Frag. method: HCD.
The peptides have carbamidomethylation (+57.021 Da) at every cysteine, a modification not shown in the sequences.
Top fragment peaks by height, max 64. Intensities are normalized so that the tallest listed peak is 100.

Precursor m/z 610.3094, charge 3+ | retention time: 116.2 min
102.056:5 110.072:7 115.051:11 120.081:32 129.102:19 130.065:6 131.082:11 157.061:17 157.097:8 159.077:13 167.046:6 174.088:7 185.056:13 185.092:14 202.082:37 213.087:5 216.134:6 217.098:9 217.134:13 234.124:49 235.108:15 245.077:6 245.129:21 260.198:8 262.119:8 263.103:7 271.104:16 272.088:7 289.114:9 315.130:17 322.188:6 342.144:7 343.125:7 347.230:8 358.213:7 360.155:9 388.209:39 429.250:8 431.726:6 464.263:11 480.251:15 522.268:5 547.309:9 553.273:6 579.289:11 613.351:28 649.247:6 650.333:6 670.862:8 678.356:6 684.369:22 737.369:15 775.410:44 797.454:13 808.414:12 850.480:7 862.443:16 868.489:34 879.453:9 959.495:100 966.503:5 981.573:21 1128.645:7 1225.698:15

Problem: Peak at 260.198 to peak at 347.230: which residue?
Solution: The difference is 87.032, which corresponds to serine (S), residue mass 87.032.

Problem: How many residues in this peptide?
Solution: Its length is 17 residues.

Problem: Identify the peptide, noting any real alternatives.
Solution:
  SNSAEDPFIAIHAESKL - 99%

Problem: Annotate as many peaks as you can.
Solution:
102.056,imm. E
110.072,imm. H
120.081,imm. F
174.088,a2
185.056,b2-NH3
202.082,b2
260.198,y2
271.104,b3-H2O
272.088,b3-NH3
289.114,b3
322.188,internal-AIH
342.144,b4-H2O
343.125,b4-NH3
347.230,y3
358.213,internal-PFI
360.155,b4
429.250,internal-PFIA
547.309,y5
613.351,y11++
670.862,y12++
684.369,y6
797.454,y7
850.480,y8-H2O
862.443,y16-H2O++
868.489,y8
981.573,y9
1128.645,y10
1225.698,y11

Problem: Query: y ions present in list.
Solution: y2, y3, y5, y6, y7, y8, y9, y10, y11 and y12.